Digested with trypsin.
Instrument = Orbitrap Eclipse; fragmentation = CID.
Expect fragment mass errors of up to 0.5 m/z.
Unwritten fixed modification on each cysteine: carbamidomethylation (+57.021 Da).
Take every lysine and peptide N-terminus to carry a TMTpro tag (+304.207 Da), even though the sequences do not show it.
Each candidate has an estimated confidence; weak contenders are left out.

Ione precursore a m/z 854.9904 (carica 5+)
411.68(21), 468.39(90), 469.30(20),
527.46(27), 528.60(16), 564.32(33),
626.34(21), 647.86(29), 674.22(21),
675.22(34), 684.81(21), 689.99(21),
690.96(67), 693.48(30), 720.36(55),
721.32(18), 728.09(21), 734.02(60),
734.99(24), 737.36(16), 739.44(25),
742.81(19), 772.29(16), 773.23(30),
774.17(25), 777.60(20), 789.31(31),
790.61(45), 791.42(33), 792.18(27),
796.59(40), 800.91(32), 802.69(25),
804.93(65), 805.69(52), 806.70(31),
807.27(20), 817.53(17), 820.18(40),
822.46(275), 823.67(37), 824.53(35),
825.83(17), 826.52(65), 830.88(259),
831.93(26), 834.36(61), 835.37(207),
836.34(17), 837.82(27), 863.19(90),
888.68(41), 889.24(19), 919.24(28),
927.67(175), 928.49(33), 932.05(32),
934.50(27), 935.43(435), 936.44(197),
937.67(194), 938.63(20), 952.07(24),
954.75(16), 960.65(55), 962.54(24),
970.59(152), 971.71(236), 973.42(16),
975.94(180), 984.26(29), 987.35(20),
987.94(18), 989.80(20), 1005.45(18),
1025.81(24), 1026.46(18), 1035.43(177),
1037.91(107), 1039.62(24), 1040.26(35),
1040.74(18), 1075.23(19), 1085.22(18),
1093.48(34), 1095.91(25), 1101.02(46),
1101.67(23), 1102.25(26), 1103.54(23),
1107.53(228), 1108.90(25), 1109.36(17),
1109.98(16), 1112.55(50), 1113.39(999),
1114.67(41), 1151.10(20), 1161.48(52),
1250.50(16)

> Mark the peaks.
y(6) at 720.36, y(8) +LH at 970.59, y(15)^2 at 863.19, y(16)^2 +E at 927.67, y(18)^2 +QS at 1035.43, b(2) +CV at 564.32, b(3) +E at 693.48, b(4) +E at 822.46, b(5) +L at 935.43, b(5)^2 at 468.39, b(7) +PE at 1161.48, y(6) isotope at 721.32, b(5) isotope at 936.44

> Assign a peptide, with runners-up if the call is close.
CVEELPEWNFDGSSTFQSEGSNSDMYLHPVAMFR
How sure: near certain

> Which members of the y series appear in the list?
y6, y8, y15, y16 and y18.